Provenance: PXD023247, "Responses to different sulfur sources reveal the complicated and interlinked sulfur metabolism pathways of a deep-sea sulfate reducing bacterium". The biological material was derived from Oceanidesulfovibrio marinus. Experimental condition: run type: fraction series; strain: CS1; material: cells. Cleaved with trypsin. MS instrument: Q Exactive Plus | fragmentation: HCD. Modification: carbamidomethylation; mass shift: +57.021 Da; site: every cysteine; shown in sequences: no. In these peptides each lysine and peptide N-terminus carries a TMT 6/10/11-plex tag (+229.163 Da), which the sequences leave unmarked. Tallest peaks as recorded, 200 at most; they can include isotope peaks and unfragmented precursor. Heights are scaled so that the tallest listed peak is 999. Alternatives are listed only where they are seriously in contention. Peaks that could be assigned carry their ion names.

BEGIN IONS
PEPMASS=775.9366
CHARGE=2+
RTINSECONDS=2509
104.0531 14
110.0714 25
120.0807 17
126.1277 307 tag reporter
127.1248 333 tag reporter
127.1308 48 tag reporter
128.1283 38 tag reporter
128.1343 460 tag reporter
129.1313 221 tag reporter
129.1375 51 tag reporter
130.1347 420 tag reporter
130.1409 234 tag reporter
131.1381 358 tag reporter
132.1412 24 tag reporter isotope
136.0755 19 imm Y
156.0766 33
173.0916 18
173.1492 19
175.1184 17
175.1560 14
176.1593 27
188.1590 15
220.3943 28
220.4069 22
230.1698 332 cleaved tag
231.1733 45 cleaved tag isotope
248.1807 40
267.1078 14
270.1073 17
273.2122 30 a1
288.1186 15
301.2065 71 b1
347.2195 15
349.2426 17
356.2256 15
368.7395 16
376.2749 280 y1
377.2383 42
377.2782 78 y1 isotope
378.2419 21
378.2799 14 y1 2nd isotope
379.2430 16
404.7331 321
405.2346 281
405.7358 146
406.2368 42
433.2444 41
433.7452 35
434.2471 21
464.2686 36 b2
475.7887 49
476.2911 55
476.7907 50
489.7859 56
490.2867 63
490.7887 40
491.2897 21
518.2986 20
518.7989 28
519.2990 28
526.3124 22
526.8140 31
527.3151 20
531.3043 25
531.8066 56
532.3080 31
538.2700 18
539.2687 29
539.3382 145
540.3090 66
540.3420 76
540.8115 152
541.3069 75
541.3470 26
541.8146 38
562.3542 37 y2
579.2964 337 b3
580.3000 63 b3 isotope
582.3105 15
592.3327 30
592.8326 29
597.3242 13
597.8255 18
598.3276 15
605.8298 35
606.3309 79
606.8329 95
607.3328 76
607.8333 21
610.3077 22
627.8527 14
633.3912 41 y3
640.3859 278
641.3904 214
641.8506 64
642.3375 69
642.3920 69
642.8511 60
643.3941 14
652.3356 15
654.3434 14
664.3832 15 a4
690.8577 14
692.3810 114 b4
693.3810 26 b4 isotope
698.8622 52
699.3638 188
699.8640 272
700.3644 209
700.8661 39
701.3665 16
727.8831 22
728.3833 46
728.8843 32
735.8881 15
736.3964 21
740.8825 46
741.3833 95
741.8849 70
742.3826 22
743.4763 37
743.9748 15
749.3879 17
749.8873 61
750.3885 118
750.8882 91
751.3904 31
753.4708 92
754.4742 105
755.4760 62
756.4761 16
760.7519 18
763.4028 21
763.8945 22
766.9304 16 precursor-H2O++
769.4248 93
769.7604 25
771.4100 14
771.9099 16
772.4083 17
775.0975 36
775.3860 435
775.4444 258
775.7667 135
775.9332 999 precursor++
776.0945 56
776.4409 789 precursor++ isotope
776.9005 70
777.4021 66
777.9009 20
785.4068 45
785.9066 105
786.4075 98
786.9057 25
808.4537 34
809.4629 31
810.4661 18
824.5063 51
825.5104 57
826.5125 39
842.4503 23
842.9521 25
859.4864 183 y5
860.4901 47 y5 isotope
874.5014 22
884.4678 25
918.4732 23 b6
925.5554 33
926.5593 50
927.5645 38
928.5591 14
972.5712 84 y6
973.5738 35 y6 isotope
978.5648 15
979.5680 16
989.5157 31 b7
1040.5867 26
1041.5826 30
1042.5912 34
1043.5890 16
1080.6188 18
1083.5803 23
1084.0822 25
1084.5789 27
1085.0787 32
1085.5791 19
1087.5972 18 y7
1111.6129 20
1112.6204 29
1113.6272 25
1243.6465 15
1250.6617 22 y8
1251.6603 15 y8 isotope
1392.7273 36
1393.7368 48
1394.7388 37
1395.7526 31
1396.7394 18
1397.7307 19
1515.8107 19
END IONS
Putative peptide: AYDIPEAWK
Confidence in the match: almost certain
Modified residues: only the fixed ones; Molecular formula: C68[13C]8H113N13[15N]2O19; Calculated monoisotopic mass: 1549.8546 Da; Explained intensity: 43%; Cleavages seen: 7 of 8; Organism: Oceanidesulfovibrio marinus; Neutral mass: 1549.859 Da